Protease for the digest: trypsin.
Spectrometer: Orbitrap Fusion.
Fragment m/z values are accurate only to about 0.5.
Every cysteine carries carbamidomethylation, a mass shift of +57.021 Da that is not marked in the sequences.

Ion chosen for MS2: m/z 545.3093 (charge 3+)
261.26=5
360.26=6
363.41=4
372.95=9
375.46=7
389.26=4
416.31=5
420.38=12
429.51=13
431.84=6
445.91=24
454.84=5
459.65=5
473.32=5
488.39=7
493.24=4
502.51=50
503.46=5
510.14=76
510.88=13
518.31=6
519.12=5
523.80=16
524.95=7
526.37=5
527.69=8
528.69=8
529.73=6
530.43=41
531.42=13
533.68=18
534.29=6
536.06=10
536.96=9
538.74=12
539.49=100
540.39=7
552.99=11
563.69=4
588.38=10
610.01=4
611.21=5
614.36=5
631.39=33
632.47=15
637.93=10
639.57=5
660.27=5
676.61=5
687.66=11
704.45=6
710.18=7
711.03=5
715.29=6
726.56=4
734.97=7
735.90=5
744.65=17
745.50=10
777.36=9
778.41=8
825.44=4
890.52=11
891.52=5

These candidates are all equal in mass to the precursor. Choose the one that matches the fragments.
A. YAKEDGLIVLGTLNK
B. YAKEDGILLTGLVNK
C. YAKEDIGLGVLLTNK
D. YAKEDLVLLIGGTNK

The answer is B. Ion types: b and y; matched: 11 for A, 18 for B, 14 for C and 6 for D.

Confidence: secure, 99%
Ion assignments:
mz,ion
261.26,y2
360.26,y3
372.95,y7 2+
389.26,b7 2+
420.38,y8-H2O 2+
429.51,y8 2+
445.91,b8 2+
473.32,y4
502.51,b9 2+
530.43,y5
531.42,y5 isotope
539.49,prec-H2O 3+
552.99,b10 2+
631.39,y6
632.47,y6 isotope
637.93,b12 2+
687.66,b13 2+
744.65,b14 2+ or y7
777.36,b7
890.52,b8
891.52,b8 isotope